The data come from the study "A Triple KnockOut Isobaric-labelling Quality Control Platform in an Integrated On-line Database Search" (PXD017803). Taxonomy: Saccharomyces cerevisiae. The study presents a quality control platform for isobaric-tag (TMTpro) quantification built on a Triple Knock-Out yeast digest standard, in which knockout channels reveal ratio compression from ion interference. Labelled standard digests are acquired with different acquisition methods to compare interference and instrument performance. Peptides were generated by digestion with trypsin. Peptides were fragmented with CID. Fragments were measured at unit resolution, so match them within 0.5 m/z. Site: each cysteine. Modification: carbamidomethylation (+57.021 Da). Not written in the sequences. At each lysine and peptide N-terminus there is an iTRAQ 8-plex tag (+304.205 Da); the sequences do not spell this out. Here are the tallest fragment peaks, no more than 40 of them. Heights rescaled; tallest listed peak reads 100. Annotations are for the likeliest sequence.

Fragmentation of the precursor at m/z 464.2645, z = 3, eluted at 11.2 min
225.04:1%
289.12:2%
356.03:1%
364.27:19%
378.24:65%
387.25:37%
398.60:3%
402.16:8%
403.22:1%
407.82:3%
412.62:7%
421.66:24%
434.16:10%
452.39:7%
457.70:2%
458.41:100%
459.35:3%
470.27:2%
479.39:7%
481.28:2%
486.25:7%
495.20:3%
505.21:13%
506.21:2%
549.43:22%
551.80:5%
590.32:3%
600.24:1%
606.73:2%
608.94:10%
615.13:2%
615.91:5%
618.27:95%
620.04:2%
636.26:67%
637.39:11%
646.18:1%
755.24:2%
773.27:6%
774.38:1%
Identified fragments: 289.12 y2; 402.16 y3; 549.43 y4; 636.26 y5; 773.27 y6; 387.25 y6 2+; 479.39 y8 2+; 434.16 b1; 505.21 b2; 618.27 b3; 378.24 b4 2+; 421.66 b5 2+; 495.20 b6 2+; 551.80 b7 2+; 608.94 b8 2+; 470.27 y8-H2O 2+; 412.62 b5-H2O 2+; 486.25 b6-H2O 2+; 590.32 a3; 458.41 prec-H2O 3+; 403.22 y3 13C; 506.21 b2 13C; 637.39 y5 13C; 774.38 y6 13C
Assignment: EALHSFLNR
Assignment confidence: 99%
Other possibilities: none
Modifications: only the fixed ones; Calculated monoisotopic mass: 1389.7672 Da; Precursor error: +3.2 ppm; Intensity explained: 90%; Backbone bonds with an ion: 8 of 8; Source protein: Lysophospholipase 1 (PLB1, P39105); Species: Saccharomyces cerevisiae; Neutral mass: 1389.772 Da; Residues the ladder does not order: none